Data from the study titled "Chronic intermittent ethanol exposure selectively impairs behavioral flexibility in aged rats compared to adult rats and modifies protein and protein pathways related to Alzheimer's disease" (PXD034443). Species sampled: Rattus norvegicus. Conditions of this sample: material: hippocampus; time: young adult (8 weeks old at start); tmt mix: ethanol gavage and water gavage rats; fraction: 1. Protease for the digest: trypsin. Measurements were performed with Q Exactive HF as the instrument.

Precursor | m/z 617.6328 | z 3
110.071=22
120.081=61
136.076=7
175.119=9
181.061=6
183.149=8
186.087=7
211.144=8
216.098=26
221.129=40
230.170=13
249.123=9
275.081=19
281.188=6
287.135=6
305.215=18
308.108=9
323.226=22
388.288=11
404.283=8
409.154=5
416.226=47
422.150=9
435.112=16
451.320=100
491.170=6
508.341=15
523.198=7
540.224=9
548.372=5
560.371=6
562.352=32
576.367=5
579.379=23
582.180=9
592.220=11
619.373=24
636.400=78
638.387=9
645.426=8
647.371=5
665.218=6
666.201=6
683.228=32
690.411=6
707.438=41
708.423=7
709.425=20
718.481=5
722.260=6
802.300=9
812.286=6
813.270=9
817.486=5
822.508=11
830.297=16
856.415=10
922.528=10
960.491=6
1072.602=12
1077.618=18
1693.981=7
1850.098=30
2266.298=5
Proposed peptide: TFC(cam)NC(cam)FVSQAGQK(tmtpro)
Reliability: very strong
Calculated mass: 1849.8776 Da
Intensity explained: 62%
Bond coverage: 10 of 12
Protein match: Phospholipase A-2-activating protein (Plaa, P54319)
Position in protein: 662-674
Neutral mass: 1849.877 Da
Peak assignments:
- Imm-F, 120.081
- internal-GQ, 186.087
- internal-SQ, 216.098
- a2, 221.129
- b2, 249.123
- internal-C(cam)N, 275.081
- internal-SQA, 287.135
- intact tag, 305.215
- internal-FC(cam), 308.108
- b3, 409.154
- internal-FC(cam)N, 422.150
- internal-C(cam)NC(cam), 435.112
- y1, 451.320
- b4, 523.198
- y2-NH3, 562.352
- y2, 579.379
- internal-FC(cam)NC(cam), 582.180
- y3-NH3, 619.373
- y3, 636.400
- b5-H2O, 665.218
- b5-NH3, 666.201
- b5, 683.228
- y4-NH3, 690.411
- y4, 707.438
- a6, 802.300
- b6-H2O, 812.286
- b6-NH3, 813.270
- b6, 830.297
- y6, 922.528